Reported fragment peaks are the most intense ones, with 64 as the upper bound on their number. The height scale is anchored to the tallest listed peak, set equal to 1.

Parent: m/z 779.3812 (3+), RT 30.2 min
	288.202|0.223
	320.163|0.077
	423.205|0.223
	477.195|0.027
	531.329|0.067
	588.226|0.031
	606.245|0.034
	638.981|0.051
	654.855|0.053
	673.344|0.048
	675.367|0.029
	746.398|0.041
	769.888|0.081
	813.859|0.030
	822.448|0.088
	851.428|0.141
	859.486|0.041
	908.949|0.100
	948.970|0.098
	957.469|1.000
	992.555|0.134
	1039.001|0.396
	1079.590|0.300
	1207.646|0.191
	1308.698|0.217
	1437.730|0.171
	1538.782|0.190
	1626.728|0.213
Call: MKYPDYTETQSGLQYKDLR, confident
Mods: none
Elemental formula: C103H158N26O34S
Theoretical neutral mass: 2335.1154 Da
Explained intensity: 86%
Cleavages seen: 13 of 18
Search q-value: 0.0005
Neutral mass: 2335.122 Da
Fragment matches: y2 = 288.20 | b3 = 423.21 | y4 = 531.33 | int. PDYTE = 606.25 | y11^2+ = 654.86 | y13^2+ = 769.89 | y6 = 822.45 | y14^2+ = 851.43 | y15^2+ = 908.95 | y16-NH3^2+ = 948.97 | y16^2+ = 957.47 | y8 = 992.56 | y17^2+ = 1039.00 | y9 = 1079.59 | y10 = 1207.65 | y11 = 1308.70 | y12 = 1437.73 | y13 = 1538.78

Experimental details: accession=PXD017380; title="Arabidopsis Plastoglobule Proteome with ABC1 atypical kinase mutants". The origin of the sample is Arabidopsis thaliana. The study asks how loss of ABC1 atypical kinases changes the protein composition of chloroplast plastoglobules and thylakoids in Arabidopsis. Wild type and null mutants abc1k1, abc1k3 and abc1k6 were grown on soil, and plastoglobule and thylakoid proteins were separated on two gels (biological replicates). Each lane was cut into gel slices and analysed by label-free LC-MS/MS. Conditions of this sample: strain: Col-0; time: 2.5 weeks growth; medium: soil, 16 hour photoperiod. Digested with trypsin. Acquisition instrument: Q Exactive.